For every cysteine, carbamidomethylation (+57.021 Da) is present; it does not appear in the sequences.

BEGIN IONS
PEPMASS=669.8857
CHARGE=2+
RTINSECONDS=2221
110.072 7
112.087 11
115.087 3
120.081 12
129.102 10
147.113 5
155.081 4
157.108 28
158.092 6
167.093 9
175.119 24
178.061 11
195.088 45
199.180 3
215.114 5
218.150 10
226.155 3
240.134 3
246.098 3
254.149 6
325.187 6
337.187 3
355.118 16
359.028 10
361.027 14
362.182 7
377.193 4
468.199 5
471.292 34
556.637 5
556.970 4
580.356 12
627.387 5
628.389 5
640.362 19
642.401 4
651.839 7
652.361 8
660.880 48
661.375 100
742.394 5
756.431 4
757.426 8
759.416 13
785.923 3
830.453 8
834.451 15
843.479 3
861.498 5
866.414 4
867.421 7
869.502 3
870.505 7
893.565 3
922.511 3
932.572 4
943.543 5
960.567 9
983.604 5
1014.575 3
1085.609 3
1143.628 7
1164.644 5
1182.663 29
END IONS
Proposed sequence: RPAAIAPPSVFGR
Confidence: 0.99
Mods: none
Monoisotopic mass: 1337.7568 Da
Precursor error: +0.0 ppm
Explained intensity: 51%
Protein: NADH-quinone oxidoreductase subunit B (nuoB, Q0RRW7)
Protein positions: 223-235
Taxon: Frankia alni
Precursor neutral mass: 1337.757 Da
Order not fixed by the main ion series: P7-S9, F11-G12
Fragment annotation: 175.119 is y1; 759.416 is y7; 830.453 is y8; 943.543 is y9; 1014.575 is y10; 1085.609 is y11; 1182.663 is y12; 580.356 is b6; 861.498 is b9; 960.567 is b10; 1164.644 is b12; 157.108 is y1-H2O; 158.092 is y1-NH3; 215.114 is y2-NH3; 362.182 is y3-NH3; 742.394 is y7-NH3; 843.479 is b9-H2O; 932.572 is a10; 660.880 is precursor-H2O²⁺; 661.375 is precursor-NH3²⁺; 240.134 is int. PAA; 112.087 is imm(R-NH3); 120.081 is imm(F)
Looks chimeric with: GHCLLEGVPGVAK (2+, m/z 668.85): 147.113 is y1; 195.088 is b2; 218.150 is y2; 355.118 is b3; 468.199 is b4; 471.292 is y5; 627.387 is y7; 756.431 is y8; 866.414 is b8

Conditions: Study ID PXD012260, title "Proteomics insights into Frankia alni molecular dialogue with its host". This one is from Frankia alni ACN14a. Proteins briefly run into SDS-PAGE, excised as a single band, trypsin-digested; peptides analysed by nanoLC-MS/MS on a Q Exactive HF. Sample details: strain: ACN14a. The protein sample was treated with trypsin for digestion.